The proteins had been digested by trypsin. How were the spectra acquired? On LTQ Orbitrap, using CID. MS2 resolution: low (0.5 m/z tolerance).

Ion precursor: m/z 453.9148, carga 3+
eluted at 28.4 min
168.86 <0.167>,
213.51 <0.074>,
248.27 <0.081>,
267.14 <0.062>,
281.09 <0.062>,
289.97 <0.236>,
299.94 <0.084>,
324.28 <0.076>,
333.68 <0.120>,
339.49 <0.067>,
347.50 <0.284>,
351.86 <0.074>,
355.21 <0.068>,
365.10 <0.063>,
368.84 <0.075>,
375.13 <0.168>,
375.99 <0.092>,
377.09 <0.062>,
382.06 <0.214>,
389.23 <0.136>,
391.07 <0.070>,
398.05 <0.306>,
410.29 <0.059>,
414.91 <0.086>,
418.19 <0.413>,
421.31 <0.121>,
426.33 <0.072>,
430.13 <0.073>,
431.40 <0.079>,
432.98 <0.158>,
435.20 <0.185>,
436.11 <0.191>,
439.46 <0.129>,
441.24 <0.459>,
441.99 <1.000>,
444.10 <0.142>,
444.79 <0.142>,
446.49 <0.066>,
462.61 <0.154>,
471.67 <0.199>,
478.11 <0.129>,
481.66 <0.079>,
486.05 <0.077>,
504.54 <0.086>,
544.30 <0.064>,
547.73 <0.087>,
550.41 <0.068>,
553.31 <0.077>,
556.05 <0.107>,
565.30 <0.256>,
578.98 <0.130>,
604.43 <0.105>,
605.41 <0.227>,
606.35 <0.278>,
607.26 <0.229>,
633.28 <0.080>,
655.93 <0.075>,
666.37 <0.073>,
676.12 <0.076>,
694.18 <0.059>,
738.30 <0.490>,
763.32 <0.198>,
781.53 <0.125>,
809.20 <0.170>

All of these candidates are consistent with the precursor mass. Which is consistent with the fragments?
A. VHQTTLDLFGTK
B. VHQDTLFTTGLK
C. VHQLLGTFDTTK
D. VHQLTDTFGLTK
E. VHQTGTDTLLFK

Answer D: VHQLTDTFGLTK. The number of matched b and y ions is 5 for A, 11 for B, 7 for C, 17 for D and 3 for E.

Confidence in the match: 99%
Peak labels: 248.27 (y_2); 333.68 (y_6^2); 347.50 (b_6^2); 365.10 (b_3); 389.23 (b_7-18^2); 391.07 (y_7^2); 398.05 (b_7^2); 418.19 (y_4); 441.99 (y_8^2); 471.67 (b_8^2); 478.11 (b_4); 547.73 (b_10-18^2); 565.30 (y_5); 666.37 (y_6); 694.18 (b_6); 781.53 (y_7)